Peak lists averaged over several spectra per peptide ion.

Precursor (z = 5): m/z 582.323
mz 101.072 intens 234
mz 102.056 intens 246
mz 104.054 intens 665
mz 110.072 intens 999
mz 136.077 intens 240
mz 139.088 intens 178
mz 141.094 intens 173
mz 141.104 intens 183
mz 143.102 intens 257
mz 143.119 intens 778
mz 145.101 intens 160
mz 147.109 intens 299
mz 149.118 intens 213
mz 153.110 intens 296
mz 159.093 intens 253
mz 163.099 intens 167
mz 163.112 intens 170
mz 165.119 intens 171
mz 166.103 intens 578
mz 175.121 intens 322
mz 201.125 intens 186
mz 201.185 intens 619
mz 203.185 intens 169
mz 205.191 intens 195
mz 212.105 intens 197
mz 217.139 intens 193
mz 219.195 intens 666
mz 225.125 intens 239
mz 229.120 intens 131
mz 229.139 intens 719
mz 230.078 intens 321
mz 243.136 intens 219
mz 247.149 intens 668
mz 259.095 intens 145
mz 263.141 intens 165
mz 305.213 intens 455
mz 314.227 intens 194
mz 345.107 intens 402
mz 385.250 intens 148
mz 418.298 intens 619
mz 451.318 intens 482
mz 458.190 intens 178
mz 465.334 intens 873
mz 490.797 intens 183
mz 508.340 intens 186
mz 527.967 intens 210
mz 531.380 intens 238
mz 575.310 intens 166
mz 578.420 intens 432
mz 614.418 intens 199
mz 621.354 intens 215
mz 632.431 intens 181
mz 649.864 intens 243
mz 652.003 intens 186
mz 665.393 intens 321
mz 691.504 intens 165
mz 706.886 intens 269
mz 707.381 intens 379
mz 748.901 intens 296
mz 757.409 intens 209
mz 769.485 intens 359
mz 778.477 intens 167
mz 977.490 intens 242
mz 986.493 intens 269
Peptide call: [+304.2054]-IITHPNFNGNTLDNDIM[+15.9949]LIK[+304.2054]
Reliability: confident
Modifications: an iTRAQ 8-plex tag on the N-terminus, oxidation on M17 and an iTRAQ 8-plex tag on K20 | Calculated mass: 2906.5785 Da | Intensity explained: 35%
Peak annotations: Imm-H 110.072, Imm-M 104.054, b_1 418.298, y_1 451.318, intact tag 305.213, int(DND) 345.107, b_10^2 M+1 707.381, b_4 769.485, b_11-17^2 748.901, b_10^2 706.886, b_9^2 649.864, b_15-17^2 977.490, b_2 531.380, b_8^2 621.354, b_11^2 757.409, b_3-18 614.418, b_6^2 490.797, b_3 632.431, int(LDND) 458.190, b_4^2 385.250

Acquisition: Taxon: Escherichia coli. Fragmented using HCD.